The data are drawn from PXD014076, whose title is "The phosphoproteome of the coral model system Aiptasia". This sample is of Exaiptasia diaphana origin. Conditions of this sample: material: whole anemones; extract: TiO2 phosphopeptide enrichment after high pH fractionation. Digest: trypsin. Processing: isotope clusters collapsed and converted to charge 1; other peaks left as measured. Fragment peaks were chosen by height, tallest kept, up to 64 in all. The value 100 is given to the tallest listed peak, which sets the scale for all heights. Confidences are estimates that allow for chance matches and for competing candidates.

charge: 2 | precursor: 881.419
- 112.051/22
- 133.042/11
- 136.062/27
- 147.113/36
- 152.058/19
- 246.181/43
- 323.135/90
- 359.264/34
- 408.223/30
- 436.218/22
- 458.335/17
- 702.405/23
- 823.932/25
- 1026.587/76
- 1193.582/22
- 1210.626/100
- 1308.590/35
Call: EPNLDS[+79.9663]PNIEDVIVK (very strong)
Modifications: phosphorylation on S6
Intensity explained: 79%
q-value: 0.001
Protein match: Class II aldolase/adducin N-terminal domain-containing protein (A0A913WXJ3)
Residues: 444-458
Species: Exaiptasia diaphana
Measured neutral mass: 1760.823 Da
Peak identities: {"y1": 147.113, "y2": 246.181, "b3-H2O": 323.135, "y3": 359.264, "b4-H2O": 436.218, "y4": 458.335, "y6": 702.405, "y9": 1026.587, "y10": 1193.582, "y11-H3PO4": 1210.626, "y11": 1308.590}